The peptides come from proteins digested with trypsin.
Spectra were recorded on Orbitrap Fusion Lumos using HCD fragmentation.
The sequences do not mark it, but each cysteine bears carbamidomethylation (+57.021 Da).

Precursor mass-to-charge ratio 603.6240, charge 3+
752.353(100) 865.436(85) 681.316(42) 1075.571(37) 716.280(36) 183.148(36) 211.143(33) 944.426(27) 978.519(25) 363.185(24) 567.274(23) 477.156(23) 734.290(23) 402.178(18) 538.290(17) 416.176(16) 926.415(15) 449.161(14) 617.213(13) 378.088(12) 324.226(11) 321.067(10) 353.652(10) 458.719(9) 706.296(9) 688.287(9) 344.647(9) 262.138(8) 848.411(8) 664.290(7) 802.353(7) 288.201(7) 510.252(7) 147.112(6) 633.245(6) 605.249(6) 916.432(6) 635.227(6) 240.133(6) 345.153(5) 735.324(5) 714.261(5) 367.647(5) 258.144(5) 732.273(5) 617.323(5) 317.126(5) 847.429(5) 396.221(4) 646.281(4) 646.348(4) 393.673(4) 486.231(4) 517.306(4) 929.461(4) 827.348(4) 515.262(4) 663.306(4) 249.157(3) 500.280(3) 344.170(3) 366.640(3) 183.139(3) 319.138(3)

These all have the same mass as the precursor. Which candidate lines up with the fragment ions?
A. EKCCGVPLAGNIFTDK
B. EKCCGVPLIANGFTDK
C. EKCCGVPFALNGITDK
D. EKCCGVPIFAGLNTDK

EKCCGVPLIANGFTDK, candidate B. Matched fragment ions of the b and y series: 14 for A, 17 for B, 11 for C and 13 for D.

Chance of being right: 99%
Labelled peaks: 147.112 y1; 183.148 int PL-CO; 211.143 int PL; 240.133 b2-H2O; 258.144 b2; 262.138 y2; 317.126 int CGV; 319.138 int NGF; 321.067 int CC; 324.226 int PLI; 363.185 y3; 367.647 b6^2+; 378.088 int CCG; 416.176 b7^2+; 449.161 int KCC; 477.156 int CCGV; 510.252 y4; 538.290 y10^2+; 567.274 y5; 617.213 b5-H2O; 635.227 b5; 663.306 y6-H2O; 664.290 y6-NH3; 681.316 y6; 706.296 a6; 716.280 b6-H2O; 734.290 b6; 735.324 y7-NH3; 752.353 y7; 847.429 y8-H2O; 848.411 y8-NH3; 865.436 y8; 916.432 a8; 926.415 b8-H2O; 944.426 b8; 978.519 y9; 1075.571 y10